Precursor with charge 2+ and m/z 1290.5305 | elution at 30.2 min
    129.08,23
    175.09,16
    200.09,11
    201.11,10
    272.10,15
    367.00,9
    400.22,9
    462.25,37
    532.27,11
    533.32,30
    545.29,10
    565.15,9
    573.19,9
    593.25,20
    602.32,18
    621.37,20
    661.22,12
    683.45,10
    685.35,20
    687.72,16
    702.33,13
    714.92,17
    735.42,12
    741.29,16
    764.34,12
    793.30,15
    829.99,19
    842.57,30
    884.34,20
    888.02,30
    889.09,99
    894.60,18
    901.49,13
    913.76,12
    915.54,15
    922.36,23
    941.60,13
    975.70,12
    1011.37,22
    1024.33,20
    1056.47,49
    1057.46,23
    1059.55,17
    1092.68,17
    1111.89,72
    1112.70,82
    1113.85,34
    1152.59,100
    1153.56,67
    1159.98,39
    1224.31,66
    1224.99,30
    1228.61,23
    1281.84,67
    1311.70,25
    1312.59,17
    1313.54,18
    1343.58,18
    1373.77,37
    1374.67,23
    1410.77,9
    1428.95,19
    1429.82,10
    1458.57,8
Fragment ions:
462.25  y4
533.32  y5
685.35  a6
793.30  y7
829.99  b15++
842.57  b7
894.60  b16++
922.36  y8
941.60  b8
1056.47  b9
1057.46  b9 iso1
1224.31  b22++
1228.61  b11
1281.84  precursor-H2O++
1343.58  b12
1458.57  b13
Peptide: LERENAEVDGDDDAEEMEAKAED
Posterior probability: 99%
Mods: none
Chemical formula: C101H158N28O49S
Backbone bonds with an ion: 11 of 22
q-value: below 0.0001
Stretches of unproven order: L1-E7, G10-D11, A14-E15, M17-E18, K20-E22

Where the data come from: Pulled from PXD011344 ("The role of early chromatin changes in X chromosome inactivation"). Organism(s): Mus musculus. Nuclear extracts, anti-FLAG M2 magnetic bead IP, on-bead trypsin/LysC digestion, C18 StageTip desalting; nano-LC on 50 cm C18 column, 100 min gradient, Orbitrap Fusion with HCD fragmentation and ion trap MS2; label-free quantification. Conditions of this sample: strain: TX1072 female embryonic stem cell line or derived clone; material: embryonic stem cell nuclear extract; extract: anti-FLAG immunoprecipitation, on-bead digest. Protease used: trypsin. Instrument and fragmentation method: Orbitrap Fusion, HCD. Expect fragment mass errors of up to 0.5 m/z.